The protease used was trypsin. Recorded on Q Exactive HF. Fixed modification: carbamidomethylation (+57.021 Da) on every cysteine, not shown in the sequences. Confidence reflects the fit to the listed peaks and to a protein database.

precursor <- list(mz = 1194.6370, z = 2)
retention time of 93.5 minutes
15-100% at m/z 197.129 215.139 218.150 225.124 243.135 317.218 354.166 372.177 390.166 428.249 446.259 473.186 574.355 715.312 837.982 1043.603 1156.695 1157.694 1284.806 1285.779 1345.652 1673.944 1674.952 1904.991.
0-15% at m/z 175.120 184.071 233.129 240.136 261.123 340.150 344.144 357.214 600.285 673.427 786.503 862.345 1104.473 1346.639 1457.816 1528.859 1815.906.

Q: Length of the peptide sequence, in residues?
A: Number of residues: 21.

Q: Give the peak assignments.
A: y2 (218.15); y3 (317.22); y4 (446.26); y5 (574.36); y6 (673.43); y7 (786.50); y10 (1043.60); y11 (1156.70); y12 (1284.81); y15 (1673.94); b2 (243.14); b3 (372.18); b5 (600.29); b6 (715.31); b9 (1104.47); b11 (1345.65); y4-H2O (428.25); b2-H2O (225.12); b3-H2O (354.17); a2 (215.14); int. PY-CO (233.13); int. PY (261.12); int. LDD (344.14); int. VKE (357.21); int. PYE (390.17); int. ELDD (473.19); y11 M+1 (1157.69)

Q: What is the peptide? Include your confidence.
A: EIELDDPYEKIGAELVKEVAK [0.99]

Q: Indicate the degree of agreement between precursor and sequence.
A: The expected m/z is 1194.6309, making the error +5.1 ppm.

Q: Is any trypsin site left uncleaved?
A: 2; cleavage was missed after K10 and K17.

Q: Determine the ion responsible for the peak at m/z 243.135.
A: The peak at m/z 243.135 comes from b2, that is, the first 2 residues (EI), charge 1+.

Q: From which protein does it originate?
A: Chaperonin GroEL (groL1, A0A4Y3QIR6, Microbacterium testaceum), residues 58 to 78 (not unique: other genes encoding it, 4).